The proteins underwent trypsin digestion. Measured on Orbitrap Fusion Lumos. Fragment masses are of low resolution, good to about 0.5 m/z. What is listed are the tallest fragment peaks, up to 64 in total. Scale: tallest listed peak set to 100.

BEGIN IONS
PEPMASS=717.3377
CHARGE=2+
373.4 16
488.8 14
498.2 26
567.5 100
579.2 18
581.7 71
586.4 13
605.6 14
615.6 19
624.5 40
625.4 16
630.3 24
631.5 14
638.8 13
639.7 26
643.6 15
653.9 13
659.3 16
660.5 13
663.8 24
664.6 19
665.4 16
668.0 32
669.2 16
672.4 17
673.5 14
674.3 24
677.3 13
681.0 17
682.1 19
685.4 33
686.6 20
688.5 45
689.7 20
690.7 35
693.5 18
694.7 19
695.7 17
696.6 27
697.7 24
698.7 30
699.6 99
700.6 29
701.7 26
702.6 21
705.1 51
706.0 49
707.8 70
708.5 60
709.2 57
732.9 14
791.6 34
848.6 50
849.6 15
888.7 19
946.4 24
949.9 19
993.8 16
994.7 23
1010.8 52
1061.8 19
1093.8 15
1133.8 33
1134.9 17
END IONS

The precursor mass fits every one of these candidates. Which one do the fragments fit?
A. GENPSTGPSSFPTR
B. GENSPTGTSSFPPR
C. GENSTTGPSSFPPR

GENPSTGPSSFPTR, listed as A. b and y ions matched in the spectrum: 12 for A, 10 for B and 6 for C.

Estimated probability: 99%
Peak assignments: y3 = 373.4; y11^2 = 567.5; b6 = 586.4; y12^2 = 624.5; b7 = 643.6; y6 = 694.7; prec-H2O^2 = 708.5; y7 = 791.6; y8 = 848.6; y8 iso1 = 849.6; b11 = 1061.8; y11 = 1133.8; y11 iso1 = 1134.9